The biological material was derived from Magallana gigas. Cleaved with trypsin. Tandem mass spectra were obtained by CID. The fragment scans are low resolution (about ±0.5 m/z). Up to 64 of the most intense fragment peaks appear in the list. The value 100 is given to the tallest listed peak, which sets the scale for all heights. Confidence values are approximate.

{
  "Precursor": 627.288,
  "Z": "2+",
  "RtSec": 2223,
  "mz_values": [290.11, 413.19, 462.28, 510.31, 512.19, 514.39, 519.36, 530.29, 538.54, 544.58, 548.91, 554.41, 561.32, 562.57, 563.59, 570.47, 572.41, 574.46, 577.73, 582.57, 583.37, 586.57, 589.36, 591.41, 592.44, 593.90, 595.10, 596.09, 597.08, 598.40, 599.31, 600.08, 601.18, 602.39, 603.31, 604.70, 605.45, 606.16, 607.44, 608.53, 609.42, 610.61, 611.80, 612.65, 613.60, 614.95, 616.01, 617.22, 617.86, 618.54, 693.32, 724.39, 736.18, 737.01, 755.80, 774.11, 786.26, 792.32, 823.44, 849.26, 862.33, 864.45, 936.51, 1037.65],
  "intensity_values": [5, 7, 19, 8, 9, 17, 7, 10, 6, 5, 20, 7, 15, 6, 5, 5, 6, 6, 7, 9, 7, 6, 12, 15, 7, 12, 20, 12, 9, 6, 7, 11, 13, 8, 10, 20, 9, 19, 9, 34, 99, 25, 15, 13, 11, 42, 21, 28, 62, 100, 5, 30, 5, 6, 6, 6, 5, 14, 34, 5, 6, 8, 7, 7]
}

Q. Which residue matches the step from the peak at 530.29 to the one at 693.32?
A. Peak-to-peak difference 163.03; matches methionine (M) with dioxidation, residue mass 163.03.

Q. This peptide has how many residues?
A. Number of residues: 11.

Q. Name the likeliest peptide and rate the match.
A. TDTIVM(diox)VGDDR
Assignment confidence: 0.90

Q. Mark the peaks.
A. 413.19 b4-H2O; 462.28 y4; 519.36 y9++; 530.29 b5; 561.32 y5; 618.54 prec-H2O++; 693.32 b6; 724.39 y6; 792.32 b7; 823.44 y7; 1037.65 y9

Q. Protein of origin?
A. Flotillin-2 (CGI_10024320, K1QGA2), residues 406 to 416; number of other genes with the same peptide: 4.

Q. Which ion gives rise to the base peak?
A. The peak at m/z 618.54 is prec-H2O++: the whole peptide after loss of water.

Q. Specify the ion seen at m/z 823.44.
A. Ion y7 is the peak at m/z 823.44: the last 7 residues (VMVGDDR), charge 1+.

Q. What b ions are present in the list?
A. b5, b6 and b7.